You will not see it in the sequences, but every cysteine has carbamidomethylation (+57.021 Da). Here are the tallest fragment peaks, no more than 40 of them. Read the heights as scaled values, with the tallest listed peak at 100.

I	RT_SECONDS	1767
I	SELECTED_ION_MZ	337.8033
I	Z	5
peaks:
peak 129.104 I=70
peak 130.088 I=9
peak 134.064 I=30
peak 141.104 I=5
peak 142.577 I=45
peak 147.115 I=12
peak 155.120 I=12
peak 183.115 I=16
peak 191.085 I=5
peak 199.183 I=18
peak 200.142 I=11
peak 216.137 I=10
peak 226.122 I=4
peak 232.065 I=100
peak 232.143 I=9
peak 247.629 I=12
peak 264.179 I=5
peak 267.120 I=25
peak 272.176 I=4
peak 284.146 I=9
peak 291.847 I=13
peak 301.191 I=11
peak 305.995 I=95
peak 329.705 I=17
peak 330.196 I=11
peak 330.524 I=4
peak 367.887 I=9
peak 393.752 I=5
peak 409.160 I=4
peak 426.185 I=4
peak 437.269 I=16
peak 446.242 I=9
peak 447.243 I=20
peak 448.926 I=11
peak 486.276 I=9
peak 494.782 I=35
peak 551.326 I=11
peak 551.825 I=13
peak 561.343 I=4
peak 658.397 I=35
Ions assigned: y1 +K 147.115, y5 561.343, y6 +P 658.397, y6^2 329.705, y7^2 +K 393.752, y8^2 +S 437.269, y8^3 291.847, y9^2 +D 494.782, y10^2 +L 551.326, y10^3 367.887, y1-18 129.104, y1-17 130.088, y10^2 M+1 551.825
Call: VKKN(deam)ILDSKPTANKK (confidence 75%); else VKKNILDSKPTANKK at M+1 (confidence 25%)
A deamidated peptide is hard to tell from a heavier isotope of the unmodified one.
From protein: Coronin-1C (CORO1C, Q9ULV4); Location: 405-419; Observed mass: 1683.980 Da

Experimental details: The biological material was derived from Homo sapiens. Method used for fragmentation: HCD.